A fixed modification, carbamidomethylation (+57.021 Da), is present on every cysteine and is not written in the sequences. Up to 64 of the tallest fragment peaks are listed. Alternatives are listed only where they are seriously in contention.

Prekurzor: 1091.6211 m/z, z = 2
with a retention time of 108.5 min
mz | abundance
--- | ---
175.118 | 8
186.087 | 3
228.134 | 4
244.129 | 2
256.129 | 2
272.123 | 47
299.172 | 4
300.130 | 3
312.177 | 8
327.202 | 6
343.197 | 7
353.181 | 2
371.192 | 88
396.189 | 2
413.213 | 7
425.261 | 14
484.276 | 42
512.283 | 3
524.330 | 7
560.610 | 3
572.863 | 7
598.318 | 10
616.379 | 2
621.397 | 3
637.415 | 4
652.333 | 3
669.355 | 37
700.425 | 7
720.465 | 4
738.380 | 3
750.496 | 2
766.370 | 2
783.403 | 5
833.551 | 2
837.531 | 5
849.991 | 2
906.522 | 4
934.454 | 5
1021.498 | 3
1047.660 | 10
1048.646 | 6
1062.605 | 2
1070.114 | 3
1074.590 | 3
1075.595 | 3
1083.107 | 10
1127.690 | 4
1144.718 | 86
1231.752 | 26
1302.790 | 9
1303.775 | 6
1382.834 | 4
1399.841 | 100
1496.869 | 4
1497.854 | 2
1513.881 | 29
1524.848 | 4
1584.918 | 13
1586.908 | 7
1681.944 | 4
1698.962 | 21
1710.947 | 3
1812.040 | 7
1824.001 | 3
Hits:
#1 [Carbamyl]-DIVINANPASPPLSLLVLHR (very strong, 99%)
PTMs: carbamylation on the N-terminus; Elemental formula: C98H164N28O28; Calculated mass: 2181.2270 Da; Precursor error: +0.3 ppm; Share of listed intensity explained: 91%; Observed mass: 2181.228 Da; Order not shown by the fragments: D1-I2, P12-L13
What each peak is:
- 175.118: y(1)
- 186.087: int(NA)
- 228.134: int(IN)
- 244.129: a(2)
- 256.129: int(PAS)
- 272.123: b(2)
- 299.172: int(INA)
- 300.130: int(NAN)
- 312.177: y(2)
- 327.202: int(VIN)
- 343.197: a(3)
- 353.181: b(3)-H2O
- 371.192: b(3)
- 413.213: int(INAN)
- 425.261: y(3)
- 484.276: b(4)
- 524.330: y(4)
- 572.863: y(10)++
- 598.318: b(5)
- 616.379: y(11)++
- 621.397: int(PPLSLL)
- 637.415: y(5)
- 652.333: b(6)-NH3
- 669.355: b(6)
- 700.425: y(13)++
- 750.496: y(6)
- 766.370: b(7)-NH3
- 783.403: b(7)
- 837.531: y(7)
- 849.991: y(16)++
- 906.522: y(17)++
- 934.454: b(9)-NH3
- 1021.498: b(10)-NH3
- 1047.660: y(9)
- 1083.107: p-NH3++
- 1127.690: y(10)-NH3
- 1144.718: y(10)
- 1231.752: y(11)
- 1302.790: y(12)
- 1399.841: y(13)
- 1496.869: y(14)-NH3
- 1513.881: y(14)
- 1584.918: y(15)
- 1681.944: y(16)-NH3
- 1698.962: y(16)
- 1812.040: y(17)

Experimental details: Sample from Homo sapiens. Sample conditions: strain: NB4; material: cells; medium: RPMI-1640; method: label-free nanoLC-MS/MS, Q Exactive, Top10 HCD. Digest: trypsin. Peptide fragmentation: HCD.